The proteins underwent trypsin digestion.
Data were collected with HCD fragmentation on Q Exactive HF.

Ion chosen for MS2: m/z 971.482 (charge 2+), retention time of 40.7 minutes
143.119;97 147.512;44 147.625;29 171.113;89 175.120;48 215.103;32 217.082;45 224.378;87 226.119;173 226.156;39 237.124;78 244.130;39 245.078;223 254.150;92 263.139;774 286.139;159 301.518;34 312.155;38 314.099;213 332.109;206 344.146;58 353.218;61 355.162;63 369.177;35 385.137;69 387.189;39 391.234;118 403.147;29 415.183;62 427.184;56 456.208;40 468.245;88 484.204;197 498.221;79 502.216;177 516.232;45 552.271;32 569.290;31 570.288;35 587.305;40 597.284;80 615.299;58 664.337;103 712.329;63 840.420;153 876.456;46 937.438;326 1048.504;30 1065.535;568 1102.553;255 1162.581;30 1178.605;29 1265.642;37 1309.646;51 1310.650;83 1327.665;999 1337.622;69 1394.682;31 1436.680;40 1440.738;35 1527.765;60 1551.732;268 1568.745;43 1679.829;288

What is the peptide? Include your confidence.
AVDESIPQPERDVDKPF (confidence 0.99)

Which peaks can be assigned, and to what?
a2 = 143.119, b2 = 171.113, internal VD = 215.103, internal ES = 217.082, internal PQ = 226.119, internal KP = 226.156, internal DK = 244.130, internal DE = 245.078, y2 = 263.139, b3 = 286.139, internal DES-H2O = 314.099, internal DES = 332.109, internal VDE = 344.146, internal QPE = 355.162, a4 = 387.189, y3 = 391.234, b4 = 415.183, b5-H2O = 484.204, b5 = 502.216, a6 = 587.305, b6-H2O = 597.284, b6 = 615.299, y11 2+ = 664.337, internal PERDVD = 712.329, b8 = 840.420, y7 = 876.456, b10-H2O = 1048.504, y9 = 1102.553, y11-H2O = 1309.646, y11-NH3 = 1310.650, y11 = 1327.665, b12 = 1337.622, y12 = 1440.738, y13 = 1527.765, b14 = 1551.732, b15 = 1679.829

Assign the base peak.
m/z 1327.665: y11, the last 11 residues (PQPERDVDKPF), charge 1+.

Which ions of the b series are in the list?
b2, b3, b4, b5, b6, b8, b12, b14 and b15.